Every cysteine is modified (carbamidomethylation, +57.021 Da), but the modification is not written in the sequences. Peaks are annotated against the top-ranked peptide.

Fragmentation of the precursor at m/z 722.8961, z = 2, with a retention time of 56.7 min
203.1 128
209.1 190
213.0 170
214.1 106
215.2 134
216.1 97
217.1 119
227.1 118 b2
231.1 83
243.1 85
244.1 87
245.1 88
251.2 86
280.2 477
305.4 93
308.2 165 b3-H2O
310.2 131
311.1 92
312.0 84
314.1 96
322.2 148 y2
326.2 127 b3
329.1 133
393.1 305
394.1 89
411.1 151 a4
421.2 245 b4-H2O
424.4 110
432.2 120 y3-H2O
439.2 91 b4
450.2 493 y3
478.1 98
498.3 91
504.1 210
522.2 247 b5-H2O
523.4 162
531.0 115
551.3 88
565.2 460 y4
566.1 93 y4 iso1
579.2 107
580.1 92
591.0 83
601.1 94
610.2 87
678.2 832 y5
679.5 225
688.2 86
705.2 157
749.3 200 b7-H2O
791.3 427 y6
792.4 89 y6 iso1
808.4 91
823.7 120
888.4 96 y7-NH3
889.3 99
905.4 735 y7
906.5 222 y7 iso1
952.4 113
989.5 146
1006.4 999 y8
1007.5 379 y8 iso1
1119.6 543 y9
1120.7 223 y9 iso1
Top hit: EPVLTNIIDQFR
P(correct): 99%
Theoretical neutral mass: 1443.7722 Da
Backbone bonds with an ion: 9 of 11
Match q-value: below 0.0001
Protein match: Uncharacterized protein YddK (yddK, P96648)
Location: 24-35
Observed mass: 1443.778 Da
Order not shown by the fragments: E1-P2, F11-R12

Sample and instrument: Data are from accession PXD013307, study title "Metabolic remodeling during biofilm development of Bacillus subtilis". The sample material stems from Bacillus subtilis subsp. subtilis NCIB 3610 = ATCC 6051 = DSM 10. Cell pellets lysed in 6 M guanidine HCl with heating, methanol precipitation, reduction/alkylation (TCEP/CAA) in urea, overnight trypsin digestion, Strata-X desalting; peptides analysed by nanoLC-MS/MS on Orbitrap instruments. The sample: strain: NCIB 3610; material: pellicle biofilm cells; time: 28 h. Proteolytic enzyme: trypsin. Method used for fragmentation: HCD. Fragment masses are of low resolution, good to about 0.5 m/z.